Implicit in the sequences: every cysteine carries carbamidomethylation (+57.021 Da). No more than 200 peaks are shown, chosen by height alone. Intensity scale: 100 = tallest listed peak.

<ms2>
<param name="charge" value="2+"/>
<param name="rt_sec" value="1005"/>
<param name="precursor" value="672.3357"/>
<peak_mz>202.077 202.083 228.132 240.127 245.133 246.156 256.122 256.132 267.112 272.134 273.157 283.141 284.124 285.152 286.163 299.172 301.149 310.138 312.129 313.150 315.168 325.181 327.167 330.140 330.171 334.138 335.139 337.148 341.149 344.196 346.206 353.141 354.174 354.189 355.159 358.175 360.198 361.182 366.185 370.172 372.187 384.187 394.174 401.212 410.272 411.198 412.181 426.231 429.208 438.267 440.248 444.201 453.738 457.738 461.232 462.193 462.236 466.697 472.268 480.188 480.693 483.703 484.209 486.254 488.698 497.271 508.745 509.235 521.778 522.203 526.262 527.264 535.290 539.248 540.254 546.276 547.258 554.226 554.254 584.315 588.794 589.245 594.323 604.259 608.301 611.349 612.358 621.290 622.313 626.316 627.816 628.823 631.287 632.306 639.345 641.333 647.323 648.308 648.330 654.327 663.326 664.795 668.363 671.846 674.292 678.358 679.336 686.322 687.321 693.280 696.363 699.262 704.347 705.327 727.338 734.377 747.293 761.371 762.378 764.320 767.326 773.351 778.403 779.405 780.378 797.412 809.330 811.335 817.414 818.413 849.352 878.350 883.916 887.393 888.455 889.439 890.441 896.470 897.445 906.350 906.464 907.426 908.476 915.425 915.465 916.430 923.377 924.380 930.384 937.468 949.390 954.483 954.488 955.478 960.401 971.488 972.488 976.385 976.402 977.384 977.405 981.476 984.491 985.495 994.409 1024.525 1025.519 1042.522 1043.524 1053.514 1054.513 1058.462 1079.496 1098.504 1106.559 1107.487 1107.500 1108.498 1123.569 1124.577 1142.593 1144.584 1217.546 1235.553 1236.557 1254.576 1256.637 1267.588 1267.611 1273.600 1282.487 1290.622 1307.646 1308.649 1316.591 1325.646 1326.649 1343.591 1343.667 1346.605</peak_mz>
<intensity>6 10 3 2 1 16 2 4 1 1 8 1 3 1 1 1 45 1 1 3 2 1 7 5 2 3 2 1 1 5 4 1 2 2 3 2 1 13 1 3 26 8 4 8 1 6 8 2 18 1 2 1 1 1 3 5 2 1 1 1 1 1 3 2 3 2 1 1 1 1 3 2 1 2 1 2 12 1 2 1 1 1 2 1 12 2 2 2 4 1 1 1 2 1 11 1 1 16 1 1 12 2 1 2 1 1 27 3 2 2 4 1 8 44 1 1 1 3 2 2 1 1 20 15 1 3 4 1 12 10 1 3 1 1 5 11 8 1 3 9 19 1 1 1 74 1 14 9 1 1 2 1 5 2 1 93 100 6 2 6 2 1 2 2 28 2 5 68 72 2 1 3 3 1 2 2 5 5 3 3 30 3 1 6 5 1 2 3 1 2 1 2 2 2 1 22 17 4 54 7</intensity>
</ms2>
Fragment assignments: 202.083 (b2); 228.132 (int(VAG)); 246.156 (y2); 273.157 (a3); 283.141 (b3-H2O); 284.124 (b3-NH3); 301.149 (b3); 354.174 (b4-H2O); 355.159 (b4-NH3); 361.182 (y3); 372.187 (b4); 401.212 (a5); 411.198 (b5-H2O); 412.181 (b5-NH3); 429.208 (b5); 509.235 (b6-NH3); 526.262 (b6); 527.264 (b6 13C); 547.258 (y4); 611.349 (a7); 612.358 (a7 13C); 622.313 (b7-NH3); 631.287 (y5-NH3); 639.345 (b7); 648.308 (y5); 663.326 (precursor-H2O(2+)); 678.358 (b8-H2O); 679.336 (b8-NH3); 696.363 (b8); 705.327 (y6); 797.412 (b9); 915.465 (y8); 954.483 (y9-H2O); 972.488 (y9); 1025.519 (y10-H2O); 1043.524 (y10); 1142.593 (y11); 1256.637 (y12); 1343.667 (precursor)
Candidate peptides:
#1 SNVAGPLGTWN[Deamidated]AR [0.99]
Modified residues: deamidation on N11 | Molecular formula: C58H90N18O19 | Calculated mass: 1342.6630 Da | Precursor mass error: -4.5 ppm | Matched intensity: 49% | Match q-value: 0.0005 | Organism: Akkermansia muciniphila | Stretches of unproven order: A12-R13

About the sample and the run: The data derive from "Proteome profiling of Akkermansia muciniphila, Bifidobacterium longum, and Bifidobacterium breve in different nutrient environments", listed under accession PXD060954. Material from Akkermansia muciniphila ATCC BAA-835 was analysed. Experimental condition: strain: ATCC BAA-835; treatment: monoculture; medium: BHI base medium; material: cell pellet; time: 24 h. The peptides come from proteins digested with trypsin. Mass spectrometer: timsTOF Pro.